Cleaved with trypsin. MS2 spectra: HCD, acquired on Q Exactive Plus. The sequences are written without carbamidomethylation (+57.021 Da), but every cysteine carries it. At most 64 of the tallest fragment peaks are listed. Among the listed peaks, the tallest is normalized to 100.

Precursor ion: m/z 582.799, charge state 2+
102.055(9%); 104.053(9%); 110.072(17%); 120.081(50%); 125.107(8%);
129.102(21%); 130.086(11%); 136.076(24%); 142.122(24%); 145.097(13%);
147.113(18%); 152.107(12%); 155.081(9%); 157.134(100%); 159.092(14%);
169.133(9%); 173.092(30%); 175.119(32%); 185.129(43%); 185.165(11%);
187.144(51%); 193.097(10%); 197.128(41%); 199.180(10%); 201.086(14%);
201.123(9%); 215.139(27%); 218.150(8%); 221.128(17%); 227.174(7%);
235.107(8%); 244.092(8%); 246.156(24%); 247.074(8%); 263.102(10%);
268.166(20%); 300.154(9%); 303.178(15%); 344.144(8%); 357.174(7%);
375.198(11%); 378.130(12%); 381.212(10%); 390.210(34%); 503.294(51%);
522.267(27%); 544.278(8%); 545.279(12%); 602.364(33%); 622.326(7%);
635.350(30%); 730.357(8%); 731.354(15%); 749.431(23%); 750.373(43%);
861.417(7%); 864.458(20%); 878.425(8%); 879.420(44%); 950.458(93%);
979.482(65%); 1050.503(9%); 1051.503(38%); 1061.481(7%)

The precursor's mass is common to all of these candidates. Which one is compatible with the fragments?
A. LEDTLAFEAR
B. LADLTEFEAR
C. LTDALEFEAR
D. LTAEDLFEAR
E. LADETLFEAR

D, LTAEDLFEAR. The number of matched b and y ions is 5 for A, 7 for B, 7 for C, 10 for D and 8 for E.

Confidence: 99%
Marked peaks: 102.055 is immonium E; 120.081 is immonium F; 175.119 is y1; 187.144 is a2; 197.128 is b2-H2O; 215.139 is b2; 246.156 is y2; 268.166 is b3-H2O; 375.198 is y3; 522.267 is y4; 635.350 is y5; 750.373 is y6; 861.417 is y7-H2O; 879.420 is y7; 950.458 is y8; 1051.503 is y9